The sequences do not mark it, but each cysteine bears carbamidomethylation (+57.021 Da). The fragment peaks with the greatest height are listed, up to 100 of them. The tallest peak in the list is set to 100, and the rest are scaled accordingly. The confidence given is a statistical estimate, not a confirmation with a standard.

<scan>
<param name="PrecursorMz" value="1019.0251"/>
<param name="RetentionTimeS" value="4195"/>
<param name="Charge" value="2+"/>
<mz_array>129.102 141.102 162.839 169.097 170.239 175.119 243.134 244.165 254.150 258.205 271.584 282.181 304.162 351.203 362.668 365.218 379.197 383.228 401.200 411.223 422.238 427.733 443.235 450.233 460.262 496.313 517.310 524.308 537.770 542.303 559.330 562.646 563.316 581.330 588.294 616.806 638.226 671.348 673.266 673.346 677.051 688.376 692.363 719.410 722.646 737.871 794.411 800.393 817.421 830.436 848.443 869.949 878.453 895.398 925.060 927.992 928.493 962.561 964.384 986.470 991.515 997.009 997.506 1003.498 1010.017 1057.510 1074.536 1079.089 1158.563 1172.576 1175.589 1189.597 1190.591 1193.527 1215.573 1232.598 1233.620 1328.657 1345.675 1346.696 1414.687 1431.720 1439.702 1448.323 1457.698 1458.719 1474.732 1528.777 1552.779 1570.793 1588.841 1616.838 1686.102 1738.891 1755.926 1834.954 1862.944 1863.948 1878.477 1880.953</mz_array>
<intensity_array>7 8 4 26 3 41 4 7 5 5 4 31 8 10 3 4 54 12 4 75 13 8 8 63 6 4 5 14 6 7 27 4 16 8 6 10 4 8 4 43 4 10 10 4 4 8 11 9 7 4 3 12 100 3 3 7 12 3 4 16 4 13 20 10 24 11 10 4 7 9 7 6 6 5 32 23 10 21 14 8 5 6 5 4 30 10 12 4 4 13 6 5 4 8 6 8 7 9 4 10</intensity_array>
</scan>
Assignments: y1 +R = 175.119, y2 +E = 304.162, y3 +R = 460.262, y4 +V = 559.330, y5 +E = 688.376, y6 +E = 817.421, y7 +W = 1003.498, y8 +A = 1074.536, y9 +T = 1175.589, y9 2+ = 588.294, y10 +G = 1232.598, y10 2+ = 616.806, y11 +L = 1345.675, y11 2+ = 673.346, y12 +E = 1474.732, y12 2+ = 737.871, y13 2+ +L = 794.411, y15 +PA = 1755.926, y15 2+ = 878.453, y16 2+ +V = 927.992, b4 = 379.197, b5 +A = 450.233, b6 +L = 563.316, b7 +E = 692.363, b17 = 1862.944, y3-NH3 = 443.235, y4-NH3 = 542.303, y5-NH3 = 671.348, y6-NH3 = 800.393, y7-NH3 = 986.470, y8-NH3 = 1057.510, y9-NH3 = 1158.563, y10-NH3 = 1215.573, y11-NH3 = 1328.657, y12-NH3 = 1457.698, y13-NH3 = 1570.793, y15-NH3 = 1738.891, y15-NH3 2+ = 869.949, a3 = 254.150, a4 = 351.203, a5 = 422.238, prec-H2O 2+ = 1010.017, int(PA-CO) = 141.102, int(PA) = 169.097, int(LE) = 243.134, int(PAL) = 282.181, int(PALE) = 411.223, int(PALEL) = 524.308, int(PALELG) = 581.330, y16 2+ iso1 = 928.493, b17 iso1 = 1863.948
First choice: (-17.03)-QAVPALELGTAWEEVRER
Match probability: 99%
Modified residues: cyclisation to pyroglutamate on the N-terminus
Elemental formula: C90H141N25O29
Calculated monoisotopic mass: 2036.0327 Da
Error: +1.4 ppm
Matched intensity: 77%
Bond coverage: 16 of 17
Taxon: Homo sapiens
Order not fixed by the main ion series: Q1-A2

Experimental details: Derived from Homo sapiens. Conditions of this sample: clinical group: histologically normal; time: fetal; material: ovary; extract: basic reversed-phase peptide fractionation; method: basic reversed-phase fractionation, LTQ Orbitrap Elite; fraction: 23. The enzyme used for digestion was trypsin. Fragmentation | HCD.